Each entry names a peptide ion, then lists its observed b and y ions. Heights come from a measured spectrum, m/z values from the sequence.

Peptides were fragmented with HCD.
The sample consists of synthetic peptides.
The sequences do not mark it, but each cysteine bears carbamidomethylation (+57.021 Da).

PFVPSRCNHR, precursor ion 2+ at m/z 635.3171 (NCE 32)
175.119 100 y1
245.128 93 b2
312.178 8 y2
344.197 27 b3
463.722 14 y7(2+)
513.257 7 y8(2+)
586.251 6 y4
926.437 9 y7
958.456 7 b8
1095.515 54 b9

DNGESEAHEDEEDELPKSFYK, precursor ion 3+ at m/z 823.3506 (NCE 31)
147.113 19 y1
230.077 36 b2
287.099 21 b3
310.176 12 y2
385.216 30 y6(2+)
416.141 6 b4
441.758 11 y7(2+)
457.245 9 y3
503.173 2 b5
506.279 7 y8(2+)
544.277 26 y4
563.793 5 y9(2+)
628.314 1 y10(2+)
671.737 1 b12(2+)
672.372 9 y5
692.835 2 y11(2+)
703.253 2 b7
729.250 4 b13(2+)
750.349 3 y12(2+)
769.424 100 y6
793.772 3 b14(2+)
814.870 6 y13(2+)
840.312 5 b8
882.508 13 y7
918.918 13 y15(2+)
969.354 3 b9
983.439 6 y16(2+)
1011.551 8 y8
1026.955 19 y17(2+)
1084.381 5 b10
1091.477 3 y18(2+)
1119.987 19 y19(2+)
1126.578 7 y9
1213.424 3 b11
1255.620 3 y10
1342.467 3 b12
1384.663 2 y11
1457.494 5 b13
1499.690 3 y12
1586.536 9 b14
1628.733 4 y13
1699.620 3 b15

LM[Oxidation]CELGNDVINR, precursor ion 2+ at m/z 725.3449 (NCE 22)
175.119 12 y1
261.127 66 b2
289.162 40 y2
402.246 36 y3
421.157 18 b3
501.314 14 y4
550.200 39 b4
595.285 26 y10(2+)
616.341 14 y5
663.284 40 b5
668.803 35 y11(2+)
720.305 7 b6
730.384 17 y6
787.406 100 y7
834.348 5 b7
900.490 42 y8
949.375 7 b8
1029.532 20 y9
1048.444 11 b9
1161.528 9 b10
1189.563 98 y10
1275.571 4 b11